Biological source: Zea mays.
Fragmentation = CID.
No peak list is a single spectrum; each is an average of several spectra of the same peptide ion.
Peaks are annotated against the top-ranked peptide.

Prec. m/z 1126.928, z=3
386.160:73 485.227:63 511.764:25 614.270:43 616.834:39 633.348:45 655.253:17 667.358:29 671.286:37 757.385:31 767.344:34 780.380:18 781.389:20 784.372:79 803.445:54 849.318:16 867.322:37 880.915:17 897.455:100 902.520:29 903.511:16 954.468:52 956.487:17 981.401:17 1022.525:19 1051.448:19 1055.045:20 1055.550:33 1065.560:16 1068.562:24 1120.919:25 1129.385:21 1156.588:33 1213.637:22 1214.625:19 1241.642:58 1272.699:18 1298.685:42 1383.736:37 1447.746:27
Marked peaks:
1022.525 y(9)
511.764 y(9)^2+
616.834 y(11)^2+ +PL
667.358 y(12)^2+ +T
1156.588 y(22)^2+
1241.642 y(24)^2+ +GL
1447.746 y(28)^2+
386.160 b(4)
485.227 b(5) +V
614.270 b(6) +E
671.286 b(7) +G
784.372 b(8) +L
897.455 b(9) +L
954.468 b(10) +G
780.380 y(7)-NH3
767.344 b(8)-NH3
1120.919 precursor-H2O^3+
Best match: NAEAVEGLLGLGFGFVEVGSVTPLPQEGNPKPR, probability 90%
Modified residues: none | Chemical formula: C152H240N40O47 | Share of listed intensity explained: 56% | Backbone bonds with an ion: 11 of 32 | Order not fixed by the main ion series: N1-A4, G12-V21, P23-L24, P25-R33